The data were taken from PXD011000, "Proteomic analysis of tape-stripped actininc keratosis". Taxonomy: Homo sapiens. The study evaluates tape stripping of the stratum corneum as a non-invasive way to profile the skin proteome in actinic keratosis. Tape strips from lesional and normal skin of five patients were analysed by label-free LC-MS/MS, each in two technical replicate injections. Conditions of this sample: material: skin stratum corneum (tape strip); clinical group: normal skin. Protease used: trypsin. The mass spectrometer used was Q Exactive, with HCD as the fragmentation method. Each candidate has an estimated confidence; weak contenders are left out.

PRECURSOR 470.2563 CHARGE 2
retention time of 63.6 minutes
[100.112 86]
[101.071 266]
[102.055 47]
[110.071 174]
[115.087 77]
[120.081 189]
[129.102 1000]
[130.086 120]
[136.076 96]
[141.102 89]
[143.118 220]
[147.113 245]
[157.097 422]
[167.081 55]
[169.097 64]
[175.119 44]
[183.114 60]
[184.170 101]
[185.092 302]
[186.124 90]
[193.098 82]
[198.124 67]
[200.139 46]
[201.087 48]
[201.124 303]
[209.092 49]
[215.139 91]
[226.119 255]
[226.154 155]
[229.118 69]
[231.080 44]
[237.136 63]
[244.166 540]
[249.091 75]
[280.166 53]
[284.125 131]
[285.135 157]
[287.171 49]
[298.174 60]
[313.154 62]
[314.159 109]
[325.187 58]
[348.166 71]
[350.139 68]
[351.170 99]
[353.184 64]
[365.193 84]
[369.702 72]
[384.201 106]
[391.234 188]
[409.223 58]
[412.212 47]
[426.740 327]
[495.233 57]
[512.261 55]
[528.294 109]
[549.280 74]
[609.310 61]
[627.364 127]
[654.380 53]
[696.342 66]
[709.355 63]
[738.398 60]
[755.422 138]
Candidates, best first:
  SPQVHFPK 99%
Molecular formula: C44H66N12O11 | Precursor mass error: +0.7 ppm | Matched intensity: 60% | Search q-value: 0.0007 | Protein match: Kallikrein-5 (KLK5, Q9Y337) | Protein's organism: Homo sapiens | Precursor neutral mass: 938.498 Da | Stretches of unproven order: none
Fragment assignments:
mz,ion
101.07,immonium Q
110.07,immonium H
120.08,immonium F
129.10,y1-H2O
130.09,y1-NH3
147.11,y1
157.10,a2
167.08,b2-H2O
185.09,b2
226.15,y2-H2O
244.17,y2
313.15,b3
325.19,internal PQV
365.19,internal QVH
369.70,y6-NH3²⁺
384.20,internal VHF
391.23,y3
426.74,y7²⁺
512.26,internal QVHF
528.29,y4
549.28,b5
627.36,y5
696.34,b6
738.40,y6-NH3
755.42,y6